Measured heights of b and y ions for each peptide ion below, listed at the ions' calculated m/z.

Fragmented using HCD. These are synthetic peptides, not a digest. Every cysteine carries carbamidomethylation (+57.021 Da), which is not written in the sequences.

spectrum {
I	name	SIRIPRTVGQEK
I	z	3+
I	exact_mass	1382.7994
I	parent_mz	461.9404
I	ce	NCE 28
 ProductMz        int Annotation
   147.113        250         y1
   362.235         62      b6 2+
   461.235         62         y4
   490.804        188      b9 2+
   554.833        625     b10 2+
   619.354       1000     b11 2+
}

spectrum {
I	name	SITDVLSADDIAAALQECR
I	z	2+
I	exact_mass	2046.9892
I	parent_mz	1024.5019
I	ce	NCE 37
 ProductMz        int Annotation
   175.119        210         y1
   201.123        700         b2
   302.171        130         b3
   335.150        380         y2
   417.198        530         b4
   464.192        160         y3
   516.266        240         b5
   592.251        310         y4
   629.350         30         b6
   705.335        330         y5
   776.372        400         y6
   847.409        520         y7
   918.446        760         y8
  1031.530        720         y9
  1146.557        540        y10
  1261.584        510        y11
  1332.621        460        y12
  1419.653       1000        y13
  1532.737        570        y14
  1631.806         60        y15
}

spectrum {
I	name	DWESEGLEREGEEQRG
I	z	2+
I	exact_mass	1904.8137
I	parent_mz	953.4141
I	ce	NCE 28
 ProductMz        int Annotation
   360.199        222         y3
   630.302        222     y11 2+
   738.340        222     y13 2+
   895.901       1000     y15 2+
}

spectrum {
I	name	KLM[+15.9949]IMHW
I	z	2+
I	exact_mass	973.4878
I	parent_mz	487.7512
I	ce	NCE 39
 ProductMz        int Annotation
   205.097        229         y1
   242.186         73         b2
   342.156       1000         y2
   385.706         10      b6 2+
   389.222         94         b3
   473.197        198         y3
   502.306        115         b4
   586.281         73         y4
   633.346        135         b5
   733.316         73         y5
   770.405         42         b6
   846.400         52         y6
}

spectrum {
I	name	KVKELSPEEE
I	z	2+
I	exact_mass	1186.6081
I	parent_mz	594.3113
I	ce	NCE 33
 ProductMz        int Annotation
   148.060        375         y1
   228.171        194         b2
   277.103        208         y2
   356.266        167         b3
   391.742        250      b7 2+
   456.263        319      b8 2+
   503.198        889         y4
   520.785        389      b9 2+
   590.230        347         y5
   598.392        236         b5
   685.424       1000         b6
   911.520        639         b8
   960.452        222         y8
  1040.562        250         b9
  1059.520        194         y9
}

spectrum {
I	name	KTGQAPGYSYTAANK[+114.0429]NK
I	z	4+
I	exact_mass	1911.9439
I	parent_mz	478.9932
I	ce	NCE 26
 ProductMz        int Annotation
   147.113         50         y1
   208.119        100      b4 2+
   230.150         30         b2
   243.637         70      b5 2+
   261.156        160         y2
   287.171         10         b3
   292.164         40      b6 2+
   309.172         50      y4 2+
   320.674         30      b7 2+
   344.690        110      y5 2+
   370.856         20      y9 3+
   380.209         90      y6 2+
   415.230        560         b4
   425.211         40     y10 3+
   430.733        160      y7 2+
   445.722         50      b9 2+
   476.569        360     y12 3+
   486.267       1000         b5
   500.248         20     y13 3+
   503.294        160         y3
   512.265        130      y8 2+
   555.781        230      y9 2+
   577.777         40     b11 2+
   595.624         20     y16 3+
   613.296         30     b12 2+
   617.337        460         y4
   637.312        110     y10 2+
   640.341        350         b7
   648.815         20     b13 2+
   665.823        200     y11 2+
   688.374        490         y5
   705.836        120     b14 2+
   714.349        940     y12 2+
   749.868         30     y13 2+
   759.411        330         y6
   803.405        110         b8
   860.458        240         y7
   890.437         50         b9
  1023.522         60         y8
  1053.500         20        b10
  1110.554         50         y9
}

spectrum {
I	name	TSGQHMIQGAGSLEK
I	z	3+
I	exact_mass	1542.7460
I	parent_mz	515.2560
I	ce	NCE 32
 ProductMz        int Annotation
   147.113        672         y1
   189.087        391         b2
   276.155        328         y2
   378.179        156      b7 2+
   389.239        234         y3
   476.271        328         y4
   511.226        125         b5
   533.293        656         y5
   585.800        469     y11 2+
   604.330        141         y6
   642.266        344         b6
   661.352       1000         y7
   678.340        391     y13 2+
   721.856        500     y14 2+
   755.350        266         b7
   789.410        281         y8
   902.494        234         y9
  1033.535        141        y10
}

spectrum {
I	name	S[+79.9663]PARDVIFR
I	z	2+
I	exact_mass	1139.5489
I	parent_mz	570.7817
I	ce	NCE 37
 ProductMz        int Annotation
   175.119        340         y1
   322.187         70         y2
   403.238         70      y6 2+
   435.271         70         y3
   438.756        100      y7 2+
   487.283       1000      y8 2+
   534.340        220         y4
   649.367        170         y5
   805.468         10         y6
}

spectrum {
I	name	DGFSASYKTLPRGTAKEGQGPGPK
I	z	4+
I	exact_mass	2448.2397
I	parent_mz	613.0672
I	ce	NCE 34
 ProductMz        int Annotation
   147.113        100         y1
   173.056        130         b2
   228.134         10      y5 2+
   244.166        200         y2
   292.164        100      y6 2+
   301.187         60         y3
   320.124        190         b3
   398.240        160         y4
   407.156         60         b4
   449.243         30      y9 2+
   455.261        210         y5
   460.585         10     y14 3+
   478.193         10         b5
   498.279         30     y15 3+
   531.962         40     y16 3+
   535.285         20     y11 2+
   565.225         20         b6
   574.660        400     y17 3+
   583.320         50         y6
   629.015        150     y18 3+
   640.341        310         y7
   641.847         20     y13 2+
   658.025        490     y19 3+
   681.704        420     y20 3+
   690.373        330     y14 2+
   710.715       1000     y21 3+
   736.034         20     b22 3+
   746.915        220     y15 2+
   759.738        120     y22 3+
   768.385         40     b23 3+
   769.384        180         y8
   776.891         30     b15 2+
   778.745         30     y23 3+
   797.439        940     y16 2+
   840.939         30     b16 2+
   861.487        460     y17 2+
   897.479         30         y9
   943.018        130     y18 2+
   968.516         20        y10
   986.534        130     y19 2+
  1022.053         30     y20 2+
  1126.585         40        y12
  1379.739         10        y14
}

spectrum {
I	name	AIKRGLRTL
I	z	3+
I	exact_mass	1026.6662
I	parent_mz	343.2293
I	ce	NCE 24
 ProductMz        int Annotation
   185.128         20         b2
   358.232         30      y6 2+
   422.280       1000      y7 2+
   478.822        370      y8 2+
}

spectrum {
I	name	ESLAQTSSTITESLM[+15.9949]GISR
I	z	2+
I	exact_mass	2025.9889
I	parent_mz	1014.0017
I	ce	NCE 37
 ProductMz        int Annotation
   175.119        442         y1
   217.082        651         b2
   262.151        744         y2
   330.166        698         b3
   401.203        419         b4
   432.257        698         y4
   579.292        256         y5
   692.376        140         y6
   779.408        488         y7
   908.451        372         y8
  1009.498       1000         y9
  1122.582        465        y10
  1223.630        349        y11
  1310.662        395        y12
  1397.694        372        y13
  1498.742        512        y14
  1626.800        140        y15
}

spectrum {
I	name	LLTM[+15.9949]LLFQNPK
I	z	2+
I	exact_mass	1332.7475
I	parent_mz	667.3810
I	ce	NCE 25
 ProductMz        int Annotation
   147.113         20         y1
   227.175        290         b2
   244.166        220         y2
   328.223        120         b3
   358.208        260         y3
   475.258        210         b4
   486.267        220         y4
   503.773         90      y8 2+
   554.297       1000      y9 2+
   588.343        250         b5
   610.839        120     y10 2+
   633.336        730         y5
   701.427        130         b6
   746.420        610         y6
   848.495         40         b7
   859.504        460         y7
   976.554         60         b8
  1006.539        220         y8
  1090.597         60         b9
  1107.587        420         y9
  1220.671         20        y10
}

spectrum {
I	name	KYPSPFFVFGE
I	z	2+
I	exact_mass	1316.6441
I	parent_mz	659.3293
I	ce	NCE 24
 ProductMz        int Annotation
   148.060       1000         y1
   205.082        540         y2
   292.166        120         b2
   352.150        560         y3
   434.224        110      b7 2+
   451.219         90         y4
   476.250        150         b4
   483.758        140      b8 2+
   557.292        170      b9 2+
   585.803        230     b10 2+
   842.408        160         y7
   867.440        270         b7
   966.508        670         b8
  1026.493        140         y9
  1113.577        240         b9
}

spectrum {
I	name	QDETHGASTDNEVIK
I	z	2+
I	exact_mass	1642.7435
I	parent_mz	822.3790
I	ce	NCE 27
 ProductMz        int Annotation
   147.113        333         y1
   244.093        119         b2
   260.197        452         y2
   359.265        167         y3
   373.135        167         b3
   474.183        119         b4
   488.308         48         y4
   578.729         48     b11 2+
   585.791        428     y11 2+
   602.351        310         y5
   611.242        190         b5
   636.315        286     y12 2+
   643.250        500     b12 2+
   668.263         95         b6
   692.784        143     b13 2+
   700.836        405     y13 2+
   739.301        190         b7
   749.326         71     b14 2+
   758.350        143     y14 2+
   818.425         71         y7
   905.457        405         y8
   976.495        214         y9
  1033.516       1000        y10
  1042.407        119        b10
  1170.575        405        y11
  1271.623        167        y12
  1285.493        143        b12
  1384.561        333        b13
  1497.645        119        b14
}